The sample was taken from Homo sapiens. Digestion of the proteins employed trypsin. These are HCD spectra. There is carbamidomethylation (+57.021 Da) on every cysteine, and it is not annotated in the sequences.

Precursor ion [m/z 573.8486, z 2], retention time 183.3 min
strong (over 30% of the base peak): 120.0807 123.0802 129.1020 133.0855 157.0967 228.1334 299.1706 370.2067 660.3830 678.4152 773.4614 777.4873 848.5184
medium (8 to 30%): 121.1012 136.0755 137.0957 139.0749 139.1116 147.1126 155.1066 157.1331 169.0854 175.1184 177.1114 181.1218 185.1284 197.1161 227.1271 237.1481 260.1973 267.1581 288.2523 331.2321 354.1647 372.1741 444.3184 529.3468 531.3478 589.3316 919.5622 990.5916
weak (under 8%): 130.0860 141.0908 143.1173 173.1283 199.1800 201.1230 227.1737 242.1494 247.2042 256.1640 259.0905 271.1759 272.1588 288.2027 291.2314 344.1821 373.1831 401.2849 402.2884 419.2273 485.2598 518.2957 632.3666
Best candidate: [Carbamyl]-LAAAVFSLAIK, 0.90
PTMs: carbamylation on the N-terminus
Monoisotopic mass: 1145.6808 Da
Matched intensity: 53%
From protein: Outer mitochondrial transmembrane helix translocase (ATAD1, Q8NBU5)
Position in protein: 173-183
Taxon: Homo sapiens
Peak annotations:
imm F: 120.08
a1: 129.10
y1-NH3: 130.09
y1: 147.11
b1: 157.10
int(LA-CO): 157.13
int(SL-CO): 173.13
int(LA): 185.13
int(SL): 201.12
b2: 228.13
int(AAV): 242.15
y2: 260.20
a3: 271.18
int(SLA): 272.16
b3: 299.17
y3: 331.23
b4: 370.21
int(FSLA): 419.23
y4: 444.32
y5: 531.35
y6: 678.42
y7: 777.49
y8: 848.52
y9: 919.56
y10: 990.59